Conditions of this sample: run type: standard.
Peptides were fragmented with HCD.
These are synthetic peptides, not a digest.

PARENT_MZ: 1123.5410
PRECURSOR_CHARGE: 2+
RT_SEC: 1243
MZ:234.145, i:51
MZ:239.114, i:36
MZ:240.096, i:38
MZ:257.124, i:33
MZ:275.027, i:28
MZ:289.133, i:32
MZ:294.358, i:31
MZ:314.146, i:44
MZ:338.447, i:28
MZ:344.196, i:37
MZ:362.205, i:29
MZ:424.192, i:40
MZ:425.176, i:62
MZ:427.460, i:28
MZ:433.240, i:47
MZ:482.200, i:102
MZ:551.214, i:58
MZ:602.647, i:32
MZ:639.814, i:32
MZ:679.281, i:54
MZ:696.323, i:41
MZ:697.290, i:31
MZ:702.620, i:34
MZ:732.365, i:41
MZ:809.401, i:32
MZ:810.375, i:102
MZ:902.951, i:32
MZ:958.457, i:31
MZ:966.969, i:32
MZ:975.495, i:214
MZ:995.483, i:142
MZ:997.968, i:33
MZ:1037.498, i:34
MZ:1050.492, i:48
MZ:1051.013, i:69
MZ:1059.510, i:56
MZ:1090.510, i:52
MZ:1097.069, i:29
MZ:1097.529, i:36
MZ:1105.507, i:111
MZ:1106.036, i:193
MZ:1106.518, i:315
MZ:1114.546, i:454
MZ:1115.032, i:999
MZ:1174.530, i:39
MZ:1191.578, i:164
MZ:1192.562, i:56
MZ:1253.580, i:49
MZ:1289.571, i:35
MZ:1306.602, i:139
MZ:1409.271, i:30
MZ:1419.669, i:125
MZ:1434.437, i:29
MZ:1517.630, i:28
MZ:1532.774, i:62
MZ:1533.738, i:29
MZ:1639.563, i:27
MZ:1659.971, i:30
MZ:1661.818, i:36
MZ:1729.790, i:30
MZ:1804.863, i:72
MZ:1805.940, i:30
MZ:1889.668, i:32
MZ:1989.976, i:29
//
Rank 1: QQGQGSQLLDTDSRGGGQAQSK (99%)
Mods: none
Elemental formula: C88H148N32O37
Theoretical neutral mass: 2245.0683 Da
Mass error: -0.4 ppm
Explained intensity: 72%
Backbone bonds with an ion: 15 of 21
Measured neutral mass: 2245.067 Da
Ion assignments: 1115.03 [precursor-NH3^2+] | 1114.55 [precursor-H2O^2+] | 975.50 [y10] | 1191.58 [y12] | 995.48 [y20^2+] | 1306.60 [y13] | 1419.67 [y14] | 810.38 [b8-NH3] | 482.20 [b5-NH3] | 1804.86 [y18] | 1051.01 [y21-NH3^2+] | 425.18 [b4-NH3] | 1532.77 [y15] | 1059.51 [y21^2+] | 1090.51 [y11] | 234.15 [y2] | 1253.58 [b12-H2O] | 1050.49 [b21^2+] | 433.24 [y4] | 314.15 [b3] | 732.37 [y8] | 424.19 [b4-H2O] | 1174.53 [y12-NH3] | 240.10 [b2-NH3] | 344.20 [y3-H2O] | 239.11 [b2-H2O] | 1289.57 [y13-NH3] | 1037.50 [b10-H2O] | 257.12 [b2] | 997.97 [b20-H2O^2+] | 966.97 [y19^2+] | 809.40 [b8-H2O] | 902.95 [y18^2+] | 697.29 [b7-NH3] | 958.46 [y10-NH3] | 1989.98 [y20] | 362.21 [y3]